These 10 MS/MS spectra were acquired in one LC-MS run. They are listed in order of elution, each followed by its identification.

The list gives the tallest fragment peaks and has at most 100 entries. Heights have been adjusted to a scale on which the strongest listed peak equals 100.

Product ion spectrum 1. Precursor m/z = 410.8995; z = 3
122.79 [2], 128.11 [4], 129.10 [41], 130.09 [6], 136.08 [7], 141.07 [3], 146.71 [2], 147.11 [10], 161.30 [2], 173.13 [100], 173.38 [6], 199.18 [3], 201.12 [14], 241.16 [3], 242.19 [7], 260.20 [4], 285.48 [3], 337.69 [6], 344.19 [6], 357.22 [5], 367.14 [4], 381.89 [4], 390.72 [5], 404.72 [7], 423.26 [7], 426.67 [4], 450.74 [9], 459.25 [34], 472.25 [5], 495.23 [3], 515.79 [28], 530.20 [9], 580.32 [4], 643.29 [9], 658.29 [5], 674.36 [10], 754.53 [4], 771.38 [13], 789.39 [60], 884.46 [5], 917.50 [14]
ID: SIIKDGGHYLK
ID confidence: near certain
PTMs: none
Intensity explained: 84%
Protein match: Glutathione import ATP-binding protein GsiA (gsiA2, A0A0D8FYC1)
Annotated peaks: y1 (147.11), y2 (260.20), y3 (423.26), y6 (674.36), y6 2+ (337.69), y7 (789.39), y8 (917.50), y8 2+ (459.25), y9 2+ (515.79), y9 3+ (344.19), y10 3+ (381.89), b2 (201.12), b8 2+ (404.72), y1-H2O (129.10), y1-NH3 (130.09), y2-H2O (242.19), y7-H2O (771.38), y8-NH3 2+ (450.74), a2 (173.13), int. IKD (357.22), int. DGGH (367.14), immonium Y (136.08)

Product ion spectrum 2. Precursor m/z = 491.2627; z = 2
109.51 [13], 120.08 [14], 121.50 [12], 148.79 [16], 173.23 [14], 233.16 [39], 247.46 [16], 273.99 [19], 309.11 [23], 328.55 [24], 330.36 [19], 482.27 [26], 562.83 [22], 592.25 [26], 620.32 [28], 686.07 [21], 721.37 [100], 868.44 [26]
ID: LFTQGM[Oxidation]IR
ID confidence: very likely
PTMs: oxidation on M6
Intensity explained: 51%
Protein match: Leucine--tRNA ligase (leuS, A0A0D8FV22)
Annotated peaks: y5 (620.32), y6 (721.37), y7 (868.44), a2 (233.16), p-H2O 2+ (482.27), immonium F (120.08)

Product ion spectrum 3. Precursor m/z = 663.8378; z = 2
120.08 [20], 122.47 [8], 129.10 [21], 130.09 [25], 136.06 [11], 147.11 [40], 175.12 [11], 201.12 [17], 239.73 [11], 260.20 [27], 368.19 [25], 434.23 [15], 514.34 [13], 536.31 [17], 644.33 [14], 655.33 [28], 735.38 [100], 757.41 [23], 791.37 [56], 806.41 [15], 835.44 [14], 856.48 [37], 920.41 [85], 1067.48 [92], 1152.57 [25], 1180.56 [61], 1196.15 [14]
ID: NRELYDEFLK
ID confidence: very likely
PTMs: none
Intensity explained: 60%
Protein match: HTH-type transcriptional repressor KstR2 (kstR21, A0A0D8FVG8)
Annotated peaks: y1 (147.11), y2 (260.20), y4 (536.31), b6 (791.37), b7 (920.41), b8 (1067.48), b9 (1180.56), y1-H2O (129.10), y1-NH3 (130.09), a9 (1152.57), p-NH3 2+ (655.33), immonium F (120.08)
Further peaks fit a co-eluting peptide: SLDKEAIVVNDAPGFATSR, 3+, precursor 664.01. Ions: y1 (175.12), b2 (201.12), y4 (434.23), y7 (735.38), b7 (757.41), y8 (806.41), b8 (856.48)

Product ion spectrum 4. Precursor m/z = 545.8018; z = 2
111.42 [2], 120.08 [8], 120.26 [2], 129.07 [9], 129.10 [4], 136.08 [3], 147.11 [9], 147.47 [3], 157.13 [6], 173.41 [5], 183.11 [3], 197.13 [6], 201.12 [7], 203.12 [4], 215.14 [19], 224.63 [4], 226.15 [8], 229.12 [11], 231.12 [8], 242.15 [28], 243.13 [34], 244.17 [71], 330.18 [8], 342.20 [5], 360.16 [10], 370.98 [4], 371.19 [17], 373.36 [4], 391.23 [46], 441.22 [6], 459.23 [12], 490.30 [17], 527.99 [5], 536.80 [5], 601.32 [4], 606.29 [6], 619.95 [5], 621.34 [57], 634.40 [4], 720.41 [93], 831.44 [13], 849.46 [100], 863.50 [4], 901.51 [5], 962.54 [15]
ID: GAIEVMVFPK
ID confidence: near certain
PTMs: none
Intensity explained: 89%
Protein match: DNA polymerase III subunit alpha (dnaE, A0A0D8FRC1)
Annotated peaks: y1 (147.11), y2 (244.17), y3 (391.23), y4 (490.30), y5 (621.34), y6 (720.41), y7 (849.46), y8 (962.54), b2 (129.07), b3 (242.15), b4 (371.19), y1-H2O (129.10), y2-H2O (226.15), y7-H2O (831.44), p-H2O 2+ (536.80), int. EV-CO (201.12), int. VM-CO (203.12), int. IE-CO (215.14), int. EV (229.12), int. VM (231.12), int. IE (243.13), int. VMV (330.18), int. IEV (342.20), int. EVM (360.16), int. EVMV (459.23), immonium F (120.08)

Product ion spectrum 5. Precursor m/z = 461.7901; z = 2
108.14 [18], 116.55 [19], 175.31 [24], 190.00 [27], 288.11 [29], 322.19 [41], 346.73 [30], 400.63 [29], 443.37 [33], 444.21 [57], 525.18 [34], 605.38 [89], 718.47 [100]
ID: LAHLLGIVS
ID confidence: very likely
PTMs: none
Intensity explained: 43%
Protein match: Acyl-CoA dehydrogenase (acdA1, A0A0D8FY89)
Annotated peaks: b3 (322.19), b6 (605.38), b7 (718.47)

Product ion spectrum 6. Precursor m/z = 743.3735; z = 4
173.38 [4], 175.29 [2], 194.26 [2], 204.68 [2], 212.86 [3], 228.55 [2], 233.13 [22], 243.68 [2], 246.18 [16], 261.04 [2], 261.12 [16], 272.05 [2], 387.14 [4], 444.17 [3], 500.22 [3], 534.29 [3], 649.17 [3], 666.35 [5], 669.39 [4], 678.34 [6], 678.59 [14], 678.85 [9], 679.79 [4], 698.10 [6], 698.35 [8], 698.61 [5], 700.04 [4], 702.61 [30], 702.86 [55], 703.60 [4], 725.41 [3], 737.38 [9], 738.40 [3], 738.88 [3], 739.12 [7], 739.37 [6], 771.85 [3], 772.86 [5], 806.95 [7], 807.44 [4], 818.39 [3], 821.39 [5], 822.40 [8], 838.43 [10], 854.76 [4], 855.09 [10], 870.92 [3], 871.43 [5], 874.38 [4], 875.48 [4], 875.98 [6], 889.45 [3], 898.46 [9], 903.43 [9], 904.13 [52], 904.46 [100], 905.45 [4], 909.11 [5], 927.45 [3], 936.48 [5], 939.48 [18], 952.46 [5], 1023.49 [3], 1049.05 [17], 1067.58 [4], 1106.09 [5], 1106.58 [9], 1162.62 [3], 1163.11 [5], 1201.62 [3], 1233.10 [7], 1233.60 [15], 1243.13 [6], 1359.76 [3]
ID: YPPEC[Carbamidomethyl]LNPSYHYLAVVKTTAGTFDVK
ID confidence: near certain
PTMs: carbamidomethylation on C5
Intensity explained: 71%
Protein match: Peptidyl-prolyl cis-trans isomerase (cypB, A0A0D8FTG1)
Annotated peaks: y2 (246.18), y6 (666.35), y7 (737.38), y8 (838.43), y9 (939.48), y10 (1067.58), y10 2+ (534.29), y14 2+ (725.41), y15 2+ (806.95), y16 2+ (875.48), y19 2+ (1049.05), y20 2+ (1106.09), y21 2+ (1162.62), y24 3+ (904.13), y24 4+ (678.34), y25 3+ (936.48), y25 4+ (702.61), b2 (261.12), b7 (874.38), b11 2+ (679.79), b16 2+ (952.46), b24 3+ (909.11), y8-NH3 (821.39), a2 (233.13), p-H2O 4+ (738.88), p-NH3 4+ (739.12), int. PEC[Carbamidomethyl] (387.14), y24 4+ 13C (678.59), y24 4+ 13C2 (678.85), y25 4+ 13C (702.86), p-NH3 4+ 13C (739.37), y16 2+ 13C (875.98), y24 3+ 13C (904.46)

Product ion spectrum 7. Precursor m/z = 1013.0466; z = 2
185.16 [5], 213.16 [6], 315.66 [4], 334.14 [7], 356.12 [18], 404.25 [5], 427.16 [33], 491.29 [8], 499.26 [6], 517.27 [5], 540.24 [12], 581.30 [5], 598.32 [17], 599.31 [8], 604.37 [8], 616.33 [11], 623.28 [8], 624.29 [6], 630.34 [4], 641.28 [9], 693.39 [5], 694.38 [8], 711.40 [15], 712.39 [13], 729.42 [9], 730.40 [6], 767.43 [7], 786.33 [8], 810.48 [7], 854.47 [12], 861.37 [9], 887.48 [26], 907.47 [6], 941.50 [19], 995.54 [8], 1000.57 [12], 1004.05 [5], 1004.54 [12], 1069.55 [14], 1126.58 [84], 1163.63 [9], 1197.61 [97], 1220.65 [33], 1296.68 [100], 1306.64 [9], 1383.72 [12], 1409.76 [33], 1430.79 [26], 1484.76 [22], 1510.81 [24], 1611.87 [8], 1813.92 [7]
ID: IVSNTTIVAGQSSYLSSVAK
ID confidence: near certain
PTMs: none
Intensity explained: 62%
Protein match: Leucine-binding protein domain-containing protein (FEAC_21700, A0A0D8FSZ8)
Annotated peaks: y4 (404.25), y5 (491.29), y6 (604.37), y7 (767.43), y8 (854.47), y9 (941.50), y10 (1069.55), y11 (1126.58), y12 (1197.61), y12 2+ (599.31), y13 (1296.68), y14 (1409.76), y15 (1510.81), y16 (1611.87), b2 (213.16), b6 (616.33), b7 (729.42), b6-H2O (598.32), b7-H2O (711.40), b7-NH3 (712.39), b8-H2O (810.48), a2 (185.16), p-H2O 2+ (1004.05), p-NH3 2+ (1004.54)
Further peaks fit a co-eluting peptide: AGNNAITYGYLPVTDLSQK, 2+, precursor 1013.02. Ions: y8 (887.48), y9 (1000.57), y10 (1163.63), y11 (1220.65), y12 (1383.72), y13 (1484.76)

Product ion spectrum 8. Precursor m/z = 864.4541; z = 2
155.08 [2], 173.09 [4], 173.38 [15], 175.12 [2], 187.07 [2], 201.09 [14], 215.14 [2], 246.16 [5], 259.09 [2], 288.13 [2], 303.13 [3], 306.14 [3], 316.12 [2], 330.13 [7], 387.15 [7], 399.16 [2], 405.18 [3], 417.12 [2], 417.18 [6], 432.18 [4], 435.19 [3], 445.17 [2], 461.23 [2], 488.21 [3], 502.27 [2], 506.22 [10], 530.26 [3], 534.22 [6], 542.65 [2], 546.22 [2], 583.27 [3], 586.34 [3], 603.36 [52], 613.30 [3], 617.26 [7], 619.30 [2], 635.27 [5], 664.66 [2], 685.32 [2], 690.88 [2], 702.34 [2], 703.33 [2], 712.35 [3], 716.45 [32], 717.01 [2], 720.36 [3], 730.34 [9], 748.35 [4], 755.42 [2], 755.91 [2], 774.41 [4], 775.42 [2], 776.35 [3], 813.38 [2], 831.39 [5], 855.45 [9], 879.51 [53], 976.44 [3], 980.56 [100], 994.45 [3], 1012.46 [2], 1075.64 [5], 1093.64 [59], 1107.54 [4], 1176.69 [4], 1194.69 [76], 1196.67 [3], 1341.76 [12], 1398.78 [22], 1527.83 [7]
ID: AEEGFTLTYLPFIAR
ID confidence: near certain
PTMs: none
Intensity explained: 85%
Protein match: Dihydrolipoamide acetyltransferase component of pyruvate dehydrogenase complex (sucB, A0A0D8FY22)
Annotated peaks: y1 (175.12), y2 (246.16), y5 (603.36), y6 (716.45), y7 (879.51), y8 (980.56), y9 (1093.64), y10 (1194.69), y11 (1341.76), y12 (1398.78), y13 (1527.83), b2 (201.09), b3 (330.13), b4 (387.15), b5 (534.22), b6 (635.27), b7 (748.35), b9 (1012.46), y5-NH3 (586.34), y9-H2O (1075.64), y10-H2O (1176.69), y12-H2O 2+ (690.88), y13-H2O 2+ (755.42), y13-NH3 2+ (755.91), b6-H2O (617.26), b7-H2O (730.34), b8-H2O (831.39), b9-H2O (994.45), b10-H2O (1107.54), a2 (173.09), a5 (506.22), a7 (720.36), p-H2O 2+ (855.45), int. EG (187.07), int. EE (259.09), int. EGFT (435.19)

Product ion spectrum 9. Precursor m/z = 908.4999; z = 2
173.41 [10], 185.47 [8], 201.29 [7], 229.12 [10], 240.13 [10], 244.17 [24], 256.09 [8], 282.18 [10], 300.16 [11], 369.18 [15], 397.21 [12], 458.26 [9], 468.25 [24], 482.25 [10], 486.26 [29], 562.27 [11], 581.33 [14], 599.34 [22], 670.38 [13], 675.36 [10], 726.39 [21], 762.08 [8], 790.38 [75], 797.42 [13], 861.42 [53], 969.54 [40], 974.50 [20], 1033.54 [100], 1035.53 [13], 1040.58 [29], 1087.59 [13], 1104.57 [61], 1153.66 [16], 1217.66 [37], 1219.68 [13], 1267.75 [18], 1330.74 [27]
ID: LDASVLLAPIM[Oxidation]GFIDPK
ID confidence: very likely
PTMs: oxidation on M11
Intensity explained: 61%
Protein match: Trehalase (FEAC_05640, A0A0D8FX71)
Annotated peaks: y2 (244.17), y9 (1033.54), y10 (1104.57), y11 (1217.66), y12 (1330.74), b2 (229.12), b3 (300.16), b5 (486.26), b6 (599.34), y9-CH4SO (969.54), y10-CH4SO (1040.58), y11-CH4SO (1153.66), b4-H2O (369.18), b5-H2O (468.25), b6-H2O (581.33), a5 (458.26), int. LAP (282.18), int. PIM[Oxidation]GF (562.27), int. PIM[Oxidation]GFI (675.36)

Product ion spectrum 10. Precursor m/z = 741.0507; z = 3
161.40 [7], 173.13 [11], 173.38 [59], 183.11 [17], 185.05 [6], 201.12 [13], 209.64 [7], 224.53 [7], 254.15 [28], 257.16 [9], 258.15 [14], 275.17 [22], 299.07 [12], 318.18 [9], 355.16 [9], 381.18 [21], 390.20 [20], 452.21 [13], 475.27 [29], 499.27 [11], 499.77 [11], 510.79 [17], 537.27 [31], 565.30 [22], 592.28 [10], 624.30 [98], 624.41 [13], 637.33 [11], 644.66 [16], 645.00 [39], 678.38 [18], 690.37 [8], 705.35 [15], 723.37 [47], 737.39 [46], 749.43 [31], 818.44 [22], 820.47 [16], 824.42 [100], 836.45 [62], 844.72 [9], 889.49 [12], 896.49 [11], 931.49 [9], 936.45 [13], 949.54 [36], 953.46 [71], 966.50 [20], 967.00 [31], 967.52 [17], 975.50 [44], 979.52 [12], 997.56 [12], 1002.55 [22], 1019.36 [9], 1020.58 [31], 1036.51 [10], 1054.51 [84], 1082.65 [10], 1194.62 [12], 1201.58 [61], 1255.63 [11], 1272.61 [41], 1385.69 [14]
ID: LSAPPADALLAFTESLSFDQK
ID confidence: near certain
PTMs: none
Intensity explained: 68%
Protein match: Argininosuccinate lyase (argH, A0A0D8FQB4)
Annotated peaks: y2 (275.17), y3 (390.20), y4 (537.27), y5 (624.30), y6 (737.39), y7 (824.42), y8 (953.46), y9 (1054.51), y10 (1201.58), y11 (1272.61), y12 (1385.69), y18 2+ (975.50), b2 (201.12), b8 (723.37), b9 (836.45), b10 (949.54), b11 (1020.58), y2-NH3 (258.15), y10-H2O 2+ (592.28), y18-H2O 2+ (966.50), b2-H2O (183.11), b3-H2O (254.15), b8-H2O (705.35), b9-H2O (818.44), a2 (173.13), int. PADA (355.16), int. PPAD (381.18), int. PPADA (452.21), int. PPADAL (565.30), y18-H2O 2+ 13C (967.00)

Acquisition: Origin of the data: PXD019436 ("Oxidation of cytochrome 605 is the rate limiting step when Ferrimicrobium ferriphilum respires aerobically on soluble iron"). Origin (species): Ferrimicrobium acidiphilum DSM 19497. Recorded for this sample: strain: DSM 19497; material: cells. The digestion used trypsin. Tandem mass spectra were obtained on Orbitrap Fusion by means of HCD fragmentation.